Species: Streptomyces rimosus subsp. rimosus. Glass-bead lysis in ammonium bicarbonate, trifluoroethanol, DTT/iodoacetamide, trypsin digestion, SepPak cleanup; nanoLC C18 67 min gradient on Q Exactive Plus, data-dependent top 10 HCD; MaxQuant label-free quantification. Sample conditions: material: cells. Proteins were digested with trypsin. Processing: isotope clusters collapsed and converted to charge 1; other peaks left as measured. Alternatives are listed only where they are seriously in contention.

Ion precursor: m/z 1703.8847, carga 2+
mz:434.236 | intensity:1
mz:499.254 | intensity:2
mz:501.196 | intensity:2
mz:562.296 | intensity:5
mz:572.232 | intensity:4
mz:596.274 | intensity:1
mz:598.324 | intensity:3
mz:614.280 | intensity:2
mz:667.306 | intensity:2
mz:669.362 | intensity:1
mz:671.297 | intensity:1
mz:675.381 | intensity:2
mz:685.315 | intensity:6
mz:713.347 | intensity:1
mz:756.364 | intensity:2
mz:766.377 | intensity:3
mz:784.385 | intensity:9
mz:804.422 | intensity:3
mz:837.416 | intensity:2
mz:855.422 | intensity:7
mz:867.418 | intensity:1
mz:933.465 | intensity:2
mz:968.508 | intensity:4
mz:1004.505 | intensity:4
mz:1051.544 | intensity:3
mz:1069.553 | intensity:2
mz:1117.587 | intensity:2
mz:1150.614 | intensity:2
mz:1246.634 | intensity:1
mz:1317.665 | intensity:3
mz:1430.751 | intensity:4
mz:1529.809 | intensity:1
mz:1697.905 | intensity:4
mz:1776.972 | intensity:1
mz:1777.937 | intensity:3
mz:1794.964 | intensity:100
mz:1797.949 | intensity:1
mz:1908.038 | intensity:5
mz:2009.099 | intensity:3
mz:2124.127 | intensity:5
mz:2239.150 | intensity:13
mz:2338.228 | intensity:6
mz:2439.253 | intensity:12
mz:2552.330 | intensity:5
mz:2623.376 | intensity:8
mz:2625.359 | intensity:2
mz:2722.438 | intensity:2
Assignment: ADAGGEALVALTVDDTIPPAVLAEIAEEIGATSAR
Certainty: 0.99
Other candidates: none found
Modifications: none
Chemical formula: C147H244N38O54
Calculated mass: 3405.7515 Da
Precursor error: +1.0 ppm
Bonds covered: 24 of 34
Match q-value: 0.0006
Protein's organism: Streptomyces rimosus
Stretches of unproven order: A1-E6, P19-A20, G30-A31, T32-R35
Fragment matches:
mz:434.236 | intensity:1 | annotation:y4
mz:499.254 | intensity:2 | annotation:n/a
mz:501.196 | intensity:2 | annotation:b6
mz:562.296 | intensity:5 | annotation:y6
mz:572.232 | intensity:4 | annotation:b7
mz:596.274 | intensity:1 | annotation:n/a
mz:598.324 | intensity:3 | annotation:n/a
mz:614.280 | intensity:2 | annotation:n/a
mz:667.306 | intensity:2 | annotation:b8-18
mz:669.362 | intensity:1 | annotation:n/a
mz:671.297 | intensity:1 | annotation:n/a
mz:675.381 | intensity:2 | annotation:y7
mz:685.315 | intensity:6 | annotation:b8
mz:713.347 | intensity:1 | annotation:n/a
mz:756.364 | intensity:2 | annotation:n/a
mz:766.377 | intensity:3 | annotation:b9-18
mz:784.385 | intensity:9 | annotation:b9
mz:804.422 | intensity:3 | annotation:y8
mz:837.416 | intensity:2 | annotation:b10-18
mz:855.422 | intensity:7 | annotation:b10
mz:867.418 | intensity:1 | annotation:n/a
mz:933.465 | intensity:2 | annotation:y9
mz:968.508 | intensity:4 | annotation:b11
mz:1004.505 | intensity:4 | annotation:y10
mz:1051.544 | intensity:3 | annotation:b12-18
mz:1069.553 | intensity:2 | annotation:b12
mz:1117.587 | intensity:2 | annotation:y11
mz:1150.614 | intensity:2 | annotation:b13-18
mz:1246.634 | intensity:1 | annotation:y12
mz:1317.665 | intensity:3 | annotation:y13
mz:1430.751 | intensity:4 | annotation:y14
mz:1529.809 | intensity:1 | annotation:y15
mz:1697.905 | intensity:4 | annotation:y17
mz:1776.972 | intensity:1 | annotation:y18-18
mz:1777.937 | intensity:3 | annotation:y18-17
mz:1794.964 | intensity:100 | annotation:y18
mz:1797.949 | intensity:1 | annotation:n/a
mz:1908.038 | intensity:5 | annotation:y19
mz:2009.099 | intensity:3 | annotation:y20
mz:2124.127 | intensity:5 | annotation:y21
mz:2239.150 | intensity:13 | annotation:y22
mz:2338.228 | intensity:6 | annotation:y23
mz:2439.253 | intensity:12 | annotation:y24
mz:2552.330 | intensity:5 | annotation:y25
mz:2623.376 | intensity:8 | annotation:y26
mz:2625.359 | intensity:2 | annotation:n/a
mz:2722.438 | intensity:2 | annotation:y27